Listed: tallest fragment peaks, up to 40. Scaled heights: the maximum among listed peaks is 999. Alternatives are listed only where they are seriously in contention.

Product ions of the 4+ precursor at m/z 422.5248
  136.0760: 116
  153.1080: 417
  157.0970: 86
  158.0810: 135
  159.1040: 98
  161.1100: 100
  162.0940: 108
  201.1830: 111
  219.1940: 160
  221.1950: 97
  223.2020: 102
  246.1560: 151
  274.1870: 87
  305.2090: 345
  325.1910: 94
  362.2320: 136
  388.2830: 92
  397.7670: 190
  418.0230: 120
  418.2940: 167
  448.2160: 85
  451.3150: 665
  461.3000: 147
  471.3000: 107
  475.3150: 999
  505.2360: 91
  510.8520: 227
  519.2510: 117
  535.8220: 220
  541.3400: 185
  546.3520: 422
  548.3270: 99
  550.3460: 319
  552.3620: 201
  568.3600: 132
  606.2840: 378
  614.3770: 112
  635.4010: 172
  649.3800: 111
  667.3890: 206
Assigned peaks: 451.3150 -> y1 | 552.3620 -> y2 | 667.3890 -> y3 | 550.3460 -> y4(2+) | 635.4010 -> y6(2+) | 418.2940 -> b1 | 475.3150 -> b2 | 510.8520 -> b4(2+) | 568.3600 -> b5(2+) | 649.3800 -> y3-18 | 325.1910 -> y3-18(2+) | 541.3400 -> y4-18(2+) | 418.0230 -> precursor-18(4+) | 548.3270 -> internal-K[+304.2054]D | 305.2090 -> intact tag
Hits:
- [+304.2054]-IGIK[+304.2054]DTK[+304.2054], probability 0.99
Modified residues: an iTRAQ 8-plex tag on the N-terminus, an iTRAQ 8-plex tag on K4 and an iTRAQ 8-plex tag on K7; Formula: C55[13C]21H135N18[15N]3O20; Calculated mass: 1686.0808 Da; Intensity explained: 51%; Backbone bonds with an ion: 6 of 6; Protein match: Mg-protoporphyrin IX chelatase (PHATRDRAFT_50740, B7FTA2); Position in protein: 82-88; Species: Phaeodactylum tricornutum; Observed mass: 1686.070 Da; Order not shown by the fragments: none

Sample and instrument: Taxon: Phaeodactylum tricornutum. Sample details: material: cells. Digestion: trypsin. Data were collected on LTQ Orbitrap Velos.